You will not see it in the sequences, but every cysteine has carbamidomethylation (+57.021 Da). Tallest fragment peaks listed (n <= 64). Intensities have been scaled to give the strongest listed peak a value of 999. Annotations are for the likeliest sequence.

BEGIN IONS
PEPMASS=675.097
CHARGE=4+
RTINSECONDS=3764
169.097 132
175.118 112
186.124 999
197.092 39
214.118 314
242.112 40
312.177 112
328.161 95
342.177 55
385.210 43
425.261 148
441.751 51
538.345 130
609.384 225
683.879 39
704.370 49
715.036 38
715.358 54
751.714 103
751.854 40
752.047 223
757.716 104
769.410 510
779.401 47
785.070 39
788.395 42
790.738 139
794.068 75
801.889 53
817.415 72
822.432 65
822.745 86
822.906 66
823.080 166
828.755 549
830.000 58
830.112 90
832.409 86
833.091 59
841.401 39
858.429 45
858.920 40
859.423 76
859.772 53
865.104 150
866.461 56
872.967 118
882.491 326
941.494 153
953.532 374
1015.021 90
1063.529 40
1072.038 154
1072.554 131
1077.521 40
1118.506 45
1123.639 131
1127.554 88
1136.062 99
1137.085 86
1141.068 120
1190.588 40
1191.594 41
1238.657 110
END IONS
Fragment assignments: y1 = 175.118; a2 = 186.124; b2-17 = 197.092; b2 = 214.118; y2 = 312.177; b3 = 328.161; NVQ internal = 342.177; y6(2+) = 385.210; y3 = 425.261; y7(2+) = 441.751; y4 = 538.345; y5 = 609.384; y12(2+) = 683.879; y18(3+) = 715.036; y19(3+) = 757.716; y6 = 769.410; y20(3+) = 790.738; y14(2+) = 822.432; y21(3+) = 828.755; y15(2+) = 872.967; y7 = 882.491; y16(2+) = 941.494; y8 = 953.532; y17(2+) = 1015.021; y18-17(2+) = 1063.529; y18(2+) = 1072.038; y10 = 1123.639; y19-17(2+) = 1127.554; y19(2+) = 1136.062; y11 = 1238.657
Candidate peptides:
* NVNVQNFHTSW[Trp->Kynurenin]KDGLALCALIHR	probable, 85%
* another sequence or form	unlikely, 15%
PTMs: oxidation to kynurenine on W11
Formula: C118H185N37O34S
Matched intensity: 68%
Cleavages seen: 19 of 22
Protein match: Alpha-actinin-3 (Actn3, O88990)
Precursor neutral mass: 2696.359 Da

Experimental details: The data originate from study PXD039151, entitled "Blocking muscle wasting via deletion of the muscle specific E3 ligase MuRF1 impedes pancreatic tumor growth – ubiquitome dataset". The biological material was derived from Mus musculus. The sample: material: tibialis anterior muscle (pooled); extract: diGly (K-ε-GG) ubiquitin remnant peptide enrichment. Cleavage enzyme: trypsin. Setup: Orbitrap Fusion Lumos, HCD.